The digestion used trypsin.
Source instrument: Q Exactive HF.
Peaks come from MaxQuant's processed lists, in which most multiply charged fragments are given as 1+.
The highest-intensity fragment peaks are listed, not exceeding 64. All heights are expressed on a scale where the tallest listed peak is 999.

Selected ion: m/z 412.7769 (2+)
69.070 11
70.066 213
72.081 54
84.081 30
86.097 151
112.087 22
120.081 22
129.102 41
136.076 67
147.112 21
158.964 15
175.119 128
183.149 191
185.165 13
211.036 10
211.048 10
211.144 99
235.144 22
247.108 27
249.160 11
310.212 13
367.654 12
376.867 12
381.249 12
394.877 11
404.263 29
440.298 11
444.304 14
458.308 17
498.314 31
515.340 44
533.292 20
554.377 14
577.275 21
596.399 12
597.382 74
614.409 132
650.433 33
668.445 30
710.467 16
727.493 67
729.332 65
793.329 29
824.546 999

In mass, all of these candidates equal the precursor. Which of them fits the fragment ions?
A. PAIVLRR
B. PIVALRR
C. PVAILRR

The answer is B. Matched ions (b and y): 5 for A, 9 for B and 5 for C.

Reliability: 0.98
Identified fragments:
  70.066 P immonium
  72.081 V immonium
  86.097 L/I immonium
  112.087 R-NH3 immonium
  175.119 y1+
  183.149 a2+
  211.144 b2+
  310.212 b3+
  381.249 b4+
  404.263 p-NH3++
  440.298 internal-VALR
  444.304 y3+
  498.314 y4-NH3+
  515.340 y4+
  597.382 y5-NH3+
  614.409 y5+
  650.433 b6+
  710.467 y6-NH3+
  727.493 y6+
  824.546 p+